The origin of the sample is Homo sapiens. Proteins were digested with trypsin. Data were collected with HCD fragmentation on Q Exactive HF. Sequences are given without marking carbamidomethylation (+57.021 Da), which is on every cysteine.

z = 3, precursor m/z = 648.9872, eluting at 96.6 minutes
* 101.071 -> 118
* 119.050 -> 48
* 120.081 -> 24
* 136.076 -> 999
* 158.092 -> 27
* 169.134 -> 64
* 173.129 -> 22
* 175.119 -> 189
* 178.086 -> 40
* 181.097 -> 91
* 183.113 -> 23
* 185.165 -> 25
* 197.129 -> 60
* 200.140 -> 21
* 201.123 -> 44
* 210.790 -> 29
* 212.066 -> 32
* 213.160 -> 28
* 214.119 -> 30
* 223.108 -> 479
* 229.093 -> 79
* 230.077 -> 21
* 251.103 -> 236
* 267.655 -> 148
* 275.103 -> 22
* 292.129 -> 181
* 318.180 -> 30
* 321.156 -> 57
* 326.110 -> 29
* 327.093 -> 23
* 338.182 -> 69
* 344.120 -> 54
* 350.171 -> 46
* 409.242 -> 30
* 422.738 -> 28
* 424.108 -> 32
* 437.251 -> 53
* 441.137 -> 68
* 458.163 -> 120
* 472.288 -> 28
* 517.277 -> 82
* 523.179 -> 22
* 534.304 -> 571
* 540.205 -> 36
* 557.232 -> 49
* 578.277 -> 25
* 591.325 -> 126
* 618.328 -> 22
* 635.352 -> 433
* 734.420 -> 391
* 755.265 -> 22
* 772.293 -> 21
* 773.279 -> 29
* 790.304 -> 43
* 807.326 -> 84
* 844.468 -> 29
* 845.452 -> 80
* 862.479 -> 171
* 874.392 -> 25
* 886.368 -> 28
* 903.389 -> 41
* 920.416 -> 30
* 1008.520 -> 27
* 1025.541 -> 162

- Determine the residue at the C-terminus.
  R = arginine.

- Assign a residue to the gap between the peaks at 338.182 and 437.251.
  Delta = 99.069; match: valine (V) (residue mass 99.068).

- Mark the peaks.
  175.119: y1 +R, 338.182: y2 +Y, 437.251: y3 +V, 534.304: y4 +P, 267.655: y4++, 635.352: y5 +T, 318.180: y5++, 734.420: y6 +V, 862.479: y7 +Q, 1025.541: y8 +Y, 251.103: b2 +SY, 350.171: b3 +V, 807.326: b7, 920.416: b8 +I, 158.092: y1-NH3, 321.156: y2-NH3, 517.277: y4-NH3, 618.328: y5-NH3, 844.468: y7-H2O, 845.452: y7-NH3, 422.738: y7-H2O++, 1008.520: y8-NH3, 790.304: b7-NH3, 903.389: b8-NH3, 223.108: a2, 169.134: int(PV-CO), 173.129: int(VT-CO), 183.113: int(VT-H2O), 197.129: int(PV), 201.123: int(VT), 214.119: int(VN), 229.093: int(NN), 230.077: int(ND), 292.129: int(YQ), 344.120: int(NND), 458.163: int(NNND), 101.071: imm Q, 136.076: imm Y

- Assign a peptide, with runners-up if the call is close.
  1. SYVNNNDIYQVTPVYR, secure, 99%

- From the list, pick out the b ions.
  b2, b3, b7 and b8.

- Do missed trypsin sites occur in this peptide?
  No missed cleavages.

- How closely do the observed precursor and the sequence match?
  From the calculated m/z, 648.9865, an error of +1.0 ppm follows.